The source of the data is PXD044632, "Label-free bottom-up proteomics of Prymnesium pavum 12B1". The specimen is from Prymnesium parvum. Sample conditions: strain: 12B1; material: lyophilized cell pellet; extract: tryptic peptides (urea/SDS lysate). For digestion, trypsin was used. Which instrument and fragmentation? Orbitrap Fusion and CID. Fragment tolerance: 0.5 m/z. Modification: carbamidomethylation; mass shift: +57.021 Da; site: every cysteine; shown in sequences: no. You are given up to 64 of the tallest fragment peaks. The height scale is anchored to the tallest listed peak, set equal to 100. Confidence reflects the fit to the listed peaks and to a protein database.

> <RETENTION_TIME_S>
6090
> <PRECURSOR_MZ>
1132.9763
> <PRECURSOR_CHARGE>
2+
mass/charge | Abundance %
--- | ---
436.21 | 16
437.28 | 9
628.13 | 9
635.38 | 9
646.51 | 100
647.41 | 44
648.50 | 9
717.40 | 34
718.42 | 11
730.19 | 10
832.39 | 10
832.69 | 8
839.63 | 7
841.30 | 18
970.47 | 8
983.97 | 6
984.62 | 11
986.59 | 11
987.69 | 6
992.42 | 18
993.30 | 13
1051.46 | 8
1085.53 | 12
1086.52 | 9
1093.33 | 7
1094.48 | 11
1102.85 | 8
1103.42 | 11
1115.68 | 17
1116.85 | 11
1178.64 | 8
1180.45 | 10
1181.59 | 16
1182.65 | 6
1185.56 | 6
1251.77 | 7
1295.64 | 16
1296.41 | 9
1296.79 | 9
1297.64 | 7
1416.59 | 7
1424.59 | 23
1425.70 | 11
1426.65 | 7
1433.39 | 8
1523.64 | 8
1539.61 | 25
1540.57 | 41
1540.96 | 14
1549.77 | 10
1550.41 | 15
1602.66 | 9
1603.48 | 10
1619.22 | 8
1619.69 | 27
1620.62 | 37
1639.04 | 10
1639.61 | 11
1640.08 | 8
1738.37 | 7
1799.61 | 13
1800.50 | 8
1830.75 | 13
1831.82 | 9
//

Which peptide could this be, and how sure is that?
VGYFCVDEDSTCDAPLFNR, 0.99

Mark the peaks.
[(436.21, "y3"), (646.51, "y5"), (647.41, "y5 13C"), (717.40, "y6"), (718.42, "y6 13C"), (832.39, "y7"), (841.30, "b7"), (970.47, "b8"), (992.42, "y8"), (993.30, "y8 13C"), (1085.53, "b9"), (1086.52, "b9 13C"), (1180.45, "y10"), (1295.64, "y11"), (1416.59, "b12-17"), (1424.59, "y12"), (1425.70, "y12 13C"), (1433.39, "b12"), (1539.61, "y13"), (1619.69, "b14")]

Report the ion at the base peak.
The ion at m/z 646.51 is y5, corresponding to the last 5 residues (PLFNR), charge 1+.